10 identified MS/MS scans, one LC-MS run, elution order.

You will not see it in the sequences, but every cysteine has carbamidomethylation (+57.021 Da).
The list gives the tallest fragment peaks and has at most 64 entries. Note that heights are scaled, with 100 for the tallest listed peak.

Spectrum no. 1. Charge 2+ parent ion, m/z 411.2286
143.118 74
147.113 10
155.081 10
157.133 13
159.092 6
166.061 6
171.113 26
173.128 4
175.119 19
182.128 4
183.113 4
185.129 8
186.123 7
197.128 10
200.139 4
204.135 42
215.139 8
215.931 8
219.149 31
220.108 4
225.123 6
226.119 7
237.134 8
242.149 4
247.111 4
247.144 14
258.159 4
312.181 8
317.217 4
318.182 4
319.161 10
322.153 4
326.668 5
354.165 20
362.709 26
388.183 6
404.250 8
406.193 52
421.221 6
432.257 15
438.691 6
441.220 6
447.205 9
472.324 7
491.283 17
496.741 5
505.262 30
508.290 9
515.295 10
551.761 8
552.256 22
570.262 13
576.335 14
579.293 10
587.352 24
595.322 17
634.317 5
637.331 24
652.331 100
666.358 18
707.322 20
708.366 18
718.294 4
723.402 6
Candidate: LAEYVAR
Certainty: fairly high
PTMs: none
Cleavages seen: 4 of 6
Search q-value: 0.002
Protein match: Splicing factor, suppressor of white-apricot homolog (SFSWAP, A0A3Q1LYZ4)
Protein's organism: Bos taurus
Assigned peaks: 157.13 is a2 | 175.12 is y1 | 185.13 is b2 | 508.29 is y4 | 637.33 is y5 | 708.37 is y6

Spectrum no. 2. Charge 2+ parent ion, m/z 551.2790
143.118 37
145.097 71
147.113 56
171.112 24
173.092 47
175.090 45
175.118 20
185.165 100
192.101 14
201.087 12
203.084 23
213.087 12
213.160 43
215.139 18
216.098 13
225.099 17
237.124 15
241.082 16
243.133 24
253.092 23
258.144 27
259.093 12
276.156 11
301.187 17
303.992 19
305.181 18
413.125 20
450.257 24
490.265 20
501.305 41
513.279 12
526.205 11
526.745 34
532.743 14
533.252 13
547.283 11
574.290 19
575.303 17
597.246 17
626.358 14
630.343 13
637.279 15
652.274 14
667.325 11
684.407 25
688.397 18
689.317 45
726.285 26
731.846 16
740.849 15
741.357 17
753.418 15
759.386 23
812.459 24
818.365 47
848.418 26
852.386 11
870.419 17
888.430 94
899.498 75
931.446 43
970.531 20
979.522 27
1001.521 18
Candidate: AVLEDAEAQR
Certainty: fairly high
PTMs: none
Cleavages seen: 5 of 9
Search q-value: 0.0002
Protein match: Cytoplasmic 60S subunit biogenesis factor ZNF622 (ZNF622, F1N194)
Protein's organism: Bos taurus
Assigned peaks: 143.12 is a2 | 171.11 is b2 | 175.12 is y1 | 574.29 is y5 | 689.32 is y6 | 818.37 is y7 | 931.45 is y8

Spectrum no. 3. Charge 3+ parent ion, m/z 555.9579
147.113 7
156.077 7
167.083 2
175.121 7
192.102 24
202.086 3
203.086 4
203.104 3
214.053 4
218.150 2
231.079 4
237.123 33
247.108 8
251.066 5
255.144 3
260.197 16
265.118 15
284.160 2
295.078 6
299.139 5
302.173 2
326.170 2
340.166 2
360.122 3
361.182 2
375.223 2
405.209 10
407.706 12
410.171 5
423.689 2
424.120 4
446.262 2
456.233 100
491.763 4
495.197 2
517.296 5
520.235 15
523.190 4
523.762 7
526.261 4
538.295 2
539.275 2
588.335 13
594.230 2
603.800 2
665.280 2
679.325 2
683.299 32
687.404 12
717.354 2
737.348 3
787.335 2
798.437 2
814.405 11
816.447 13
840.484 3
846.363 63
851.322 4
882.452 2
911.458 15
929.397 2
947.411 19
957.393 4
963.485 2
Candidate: ERQQHVEAVELEAK
Certainty: fairly high
PTMs: none
Cleavages seen: 5 of 13
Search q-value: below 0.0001
Protein match: Kinectin 1 (KTN1, A0AAA9SFW6)
Protein's organism: Bos taurus
Assigned peaks: 147.11 is y1 | 218.15 is y2 | 340.17 is b5++ | 539.28 is b9++ | 603.80 is b10++ | 679.33 is b5
Apparently also in the isolation window: M[Oxidation]M[Oxidation]EVAAADIK, 2+, precursor 555.76. Ions: 260.20 is y2 | 295.08 is b2 | 375.22 is y3 | 424.12 is b3 | 446.26 is y4 | 517.30 is y5 | 523.19 is b4 | 588.34 is y6 | 594.23 is b5 | 687.40 is y7 | 816.45 is y8 | 851.32 is b8 | 963.49 is y9

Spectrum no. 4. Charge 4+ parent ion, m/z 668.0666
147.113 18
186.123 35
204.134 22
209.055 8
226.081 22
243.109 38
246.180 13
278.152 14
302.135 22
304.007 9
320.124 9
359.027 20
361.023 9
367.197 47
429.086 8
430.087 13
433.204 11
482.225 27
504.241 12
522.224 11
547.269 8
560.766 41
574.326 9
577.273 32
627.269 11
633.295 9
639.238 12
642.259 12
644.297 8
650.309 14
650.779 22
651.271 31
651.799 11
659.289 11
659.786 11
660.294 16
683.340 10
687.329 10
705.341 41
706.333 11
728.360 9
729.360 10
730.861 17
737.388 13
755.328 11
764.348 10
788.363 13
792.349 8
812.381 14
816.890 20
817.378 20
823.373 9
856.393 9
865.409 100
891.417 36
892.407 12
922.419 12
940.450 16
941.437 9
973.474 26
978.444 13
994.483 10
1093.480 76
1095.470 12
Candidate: GKPNTGQEQPGDSATEVPSREPEMK
Certainty: high
PTMs: none
Cleavages seen: 13 of 24
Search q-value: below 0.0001
Protein match: Protein OS-9 (OS9, Q3MHX6)
Protein's organism: Bos taurus
Assigned peaks: 147.11 is y1 | 186.12 is b2 | 278.15 is y2 | 302.14 is internal ATE | 504.24 is y4 | 577.27 is y16+++ | 627.27 is internal PNTGQE | 633.30 is y5 | 683.34 is b7 | 687.33 is y12++ | 730.86 is y13++ | 788.36 is y14++ | 812.38 is b8 | 816.89 is y15++ | 856.39 is y16-H2O++ | 865.41 is y16++ | 922.42 is b9-H2O | 940.45 is b9 | 973.47 is y8

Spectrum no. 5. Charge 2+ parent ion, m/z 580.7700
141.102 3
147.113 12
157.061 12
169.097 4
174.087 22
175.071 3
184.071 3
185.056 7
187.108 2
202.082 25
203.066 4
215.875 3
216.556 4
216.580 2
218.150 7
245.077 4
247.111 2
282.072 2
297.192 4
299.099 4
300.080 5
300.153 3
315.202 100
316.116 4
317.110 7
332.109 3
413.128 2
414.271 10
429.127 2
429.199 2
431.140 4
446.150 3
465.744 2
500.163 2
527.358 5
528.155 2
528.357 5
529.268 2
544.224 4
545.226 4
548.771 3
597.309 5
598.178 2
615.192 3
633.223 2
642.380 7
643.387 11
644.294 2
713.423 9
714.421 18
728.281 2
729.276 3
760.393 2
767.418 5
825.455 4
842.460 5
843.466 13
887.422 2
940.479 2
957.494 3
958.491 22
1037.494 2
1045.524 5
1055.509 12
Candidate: DDYGLGEHVR
Certainty: fairly high
PTMs: none
Cleavages seen: 4 of 9
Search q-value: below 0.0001
Assigned peaks: 203.07 is a2 | 465.74 is y8++ | 597.31 is y5 | 767.42 is y7 | 1045.52 is y9
Apparently also in the isolation window: NSDEADLVPAK, 2+, precursor 579.79. Ions: 147.11 is y1 | 202.08 is b2 | 218.15 is y2 | 315.20 is y3 | 317.11 is b3 | 414.27 is y4 | 446.15 is b4 | 527.36 is y5 | 642.38 is y6 | 713.42 is y7 | 842.46 is y8 | 957.49 is y9

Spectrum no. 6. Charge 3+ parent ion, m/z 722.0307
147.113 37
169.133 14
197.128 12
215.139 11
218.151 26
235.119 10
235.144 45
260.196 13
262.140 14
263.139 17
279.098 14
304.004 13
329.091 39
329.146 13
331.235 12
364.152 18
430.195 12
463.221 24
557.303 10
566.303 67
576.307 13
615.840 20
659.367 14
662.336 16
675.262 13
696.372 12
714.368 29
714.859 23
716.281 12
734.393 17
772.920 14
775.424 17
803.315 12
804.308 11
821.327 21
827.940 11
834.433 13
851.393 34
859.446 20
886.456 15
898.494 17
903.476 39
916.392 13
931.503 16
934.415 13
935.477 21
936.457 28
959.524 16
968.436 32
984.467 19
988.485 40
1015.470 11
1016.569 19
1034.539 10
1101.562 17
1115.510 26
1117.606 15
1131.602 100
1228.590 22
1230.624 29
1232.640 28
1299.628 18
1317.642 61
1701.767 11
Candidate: QGCFQAEIVPVTTTVRDDK
Certainty: fairly high
PTMs: only the fixed ones
Cleavages seen: 8 of 18
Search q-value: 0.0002
Protein match: Acetyl-CoA acyltransferase 1 (ACAA1, Q3ZC41)
Protein's organism: Bos taurus
Assigned peaks: 147.11 is y1 | 262.14 is y2 | 329.09 is b3-NH3 | 329.15 is internal QAE | 557.30 is y10-H2O++ | 566.30 is y10++ | 615.84 is y11++ | 675.26 is b6-NH3 | 803.32 is b7-H2O | 804.31 is b7-NH3 | 821.33 is b7 | 827.94 is y15-NH3++ | 834.43 is y7 | 916.39 is b8-H2O | 934.42 is b8 | 935.48 is y8 | 1015.47 is b9-H2O | 1034.54 is y9 | 1131.60 is y10

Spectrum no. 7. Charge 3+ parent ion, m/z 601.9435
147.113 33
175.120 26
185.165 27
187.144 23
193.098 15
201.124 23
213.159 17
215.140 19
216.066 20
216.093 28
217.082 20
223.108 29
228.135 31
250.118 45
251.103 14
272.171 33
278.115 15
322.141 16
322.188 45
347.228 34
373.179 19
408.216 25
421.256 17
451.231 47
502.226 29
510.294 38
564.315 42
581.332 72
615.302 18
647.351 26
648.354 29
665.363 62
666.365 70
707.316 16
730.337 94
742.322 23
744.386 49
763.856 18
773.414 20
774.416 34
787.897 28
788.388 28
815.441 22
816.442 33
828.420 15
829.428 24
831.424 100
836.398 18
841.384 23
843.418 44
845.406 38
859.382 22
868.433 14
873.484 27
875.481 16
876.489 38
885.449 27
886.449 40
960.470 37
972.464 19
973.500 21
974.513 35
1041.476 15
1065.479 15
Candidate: NYINAYSHVMSEYGR
Certainty: fairly high
PTMs: none
Cleavages seen: 6 of 14
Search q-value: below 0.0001
Protein match: Syntaxin 18 (STX18, A0AAA9SDT0)
Protein's organism: Bos taurus
Assigned peaks: 175.12 is y1 | 250.12 is a2 | 278.12 is b2 | 707.32 is y12++ | 742.32 is y6 | 763.86 is y13++ | 841.38 is y7 | 1065.48 is y9
Apparently also in the isolation window: LVAHPEPATGYTLEFR, 3+, precursor 600.98. Ions: 213.16 is b2 | 322.19 is y2 | 421.26 is b4 | 451.23 is y3 | 564.32 is y4 | 647.35 is b6 | 665.36 is y5 | 815.44 is b8 | 885.45 is y7

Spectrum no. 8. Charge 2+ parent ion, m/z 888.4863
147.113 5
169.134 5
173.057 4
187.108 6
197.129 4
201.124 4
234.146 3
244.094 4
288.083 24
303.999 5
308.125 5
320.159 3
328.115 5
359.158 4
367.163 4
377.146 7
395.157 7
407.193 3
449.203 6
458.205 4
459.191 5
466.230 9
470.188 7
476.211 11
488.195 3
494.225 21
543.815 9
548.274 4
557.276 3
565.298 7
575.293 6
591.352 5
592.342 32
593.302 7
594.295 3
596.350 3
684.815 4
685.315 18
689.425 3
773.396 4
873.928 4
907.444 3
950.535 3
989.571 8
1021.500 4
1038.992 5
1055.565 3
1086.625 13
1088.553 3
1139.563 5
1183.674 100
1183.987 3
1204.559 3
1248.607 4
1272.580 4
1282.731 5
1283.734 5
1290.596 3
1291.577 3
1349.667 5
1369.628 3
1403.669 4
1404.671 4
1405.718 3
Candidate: VSSGYVPPPVTTPFISK
Certainty: high
PTMs: none
Cleavages seen: 8 of 16
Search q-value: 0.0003
Protein match: Zyxin (ZYX, F6PUM3)
Protein's organism: Bos taurus
Assigned peaks: 147.11 is y1 | 169.13 is internal VP-CO | 187.11 is b2 | 197.13 is internal VP | 201.12 is internal VT | 234.15 is y2 | 308.13 is internal SGY | 320.16 is internal GYV | 395.16 is internal SSGY | 407.19 is internal SGYV | 466.23 is a5 | 476.21 is b5-H2O | 494.23 is b5 | 543.82 is y10++ | 565.30 is a6 | 591.35 is y5 | 592.34 is y11++ | 593.30 is b6 | 989.57 is y9 | 1086.63 is y10 | 1183.67 is y11

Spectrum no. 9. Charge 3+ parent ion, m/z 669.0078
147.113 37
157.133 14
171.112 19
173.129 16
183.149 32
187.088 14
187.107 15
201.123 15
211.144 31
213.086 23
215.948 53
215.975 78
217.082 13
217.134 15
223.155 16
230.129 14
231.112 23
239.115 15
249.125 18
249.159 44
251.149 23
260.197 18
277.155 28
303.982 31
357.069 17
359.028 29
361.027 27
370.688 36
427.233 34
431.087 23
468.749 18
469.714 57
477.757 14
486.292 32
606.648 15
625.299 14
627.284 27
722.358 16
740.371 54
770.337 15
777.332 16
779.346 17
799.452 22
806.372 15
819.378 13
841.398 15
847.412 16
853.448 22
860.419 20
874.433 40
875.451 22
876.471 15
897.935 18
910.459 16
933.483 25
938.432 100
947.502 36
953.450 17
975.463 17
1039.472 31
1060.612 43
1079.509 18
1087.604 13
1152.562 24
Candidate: LPTFGSHILTPAEM[Oxidation]EAFK
Certainty: fairly high
PTMs: oxidation on M14
Cleavages seen: 8 of 17
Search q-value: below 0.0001
Protein match: GTPase-activating protein and VPS9 domain-containing protein 1 (GAPVD1, A5D794)
Protein's organism: Bos taurus
Assigned peaks: 147.11 is y1 | 183.15 is a2 | 211.14 is b2 | 277.16 is y2-NH3 | 370.69 is b7++ | 427.23 is b8++ | 469.71 is y8++ | 627.28 is internal PTFGSH | 722.36 is b7-H2O | 740.37 is b7 | 770.34 is y6 | 847.41 is y15++ | 853.45 is b8 | 874.43 is y8-CH4SO | 897.94 is y16++ | 938.43 is y8 | 1039.47 is y9 | 1152.56 is y10

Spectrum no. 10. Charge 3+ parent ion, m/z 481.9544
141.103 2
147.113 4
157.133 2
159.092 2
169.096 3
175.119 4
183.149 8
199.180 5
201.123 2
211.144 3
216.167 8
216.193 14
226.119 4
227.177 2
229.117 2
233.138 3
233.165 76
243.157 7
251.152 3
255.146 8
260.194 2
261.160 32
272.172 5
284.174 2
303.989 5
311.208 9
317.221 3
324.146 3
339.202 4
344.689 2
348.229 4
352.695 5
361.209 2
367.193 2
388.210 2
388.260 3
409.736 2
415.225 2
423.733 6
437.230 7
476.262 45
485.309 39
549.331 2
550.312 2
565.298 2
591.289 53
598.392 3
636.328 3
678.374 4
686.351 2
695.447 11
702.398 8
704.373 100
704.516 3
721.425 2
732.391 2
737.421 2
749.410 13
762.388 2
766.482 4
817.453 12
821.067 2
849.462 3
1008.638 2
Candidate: LWHLQAPLPAGIK
Certainty: high
PTMs: none
Cleavages seen: 10 of 12
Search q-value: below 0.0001
Protein match: Sulfite oxidase, mitochondrial (SUOX, Q3MHX0)
Protein's organism: Bos taurus
Assigned peaks: 147.11 is y1 | 159.09 is W immonium | 226.12 is internal PAG | 243.16 is y5++ | 260.19 is y2 | 272.17 is a2 | 317.22 is y3 | 339.20 is internal LPAG | 348.23 is y7++ | 388.26 is y4 | 415.23 is b7-NH3++ | 423.73 is b7++ | 437.23 is b3 | 485.31 is y5 | 550.31 is b4 | 598.39 is y6 | 678.37 is b5 | 695.45 is y7 | 732.39 is b6-NH3 | 749.41 is b6 | 766.48 is y8

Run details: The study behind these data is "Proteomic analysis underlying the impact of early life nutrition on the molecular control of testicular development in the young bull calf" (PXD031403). This sample is of Bos taurus origin. Experimental condition: material: testes parenchyma. Protein cleavage by trypsin. Acquired on Q Exactive with HCD.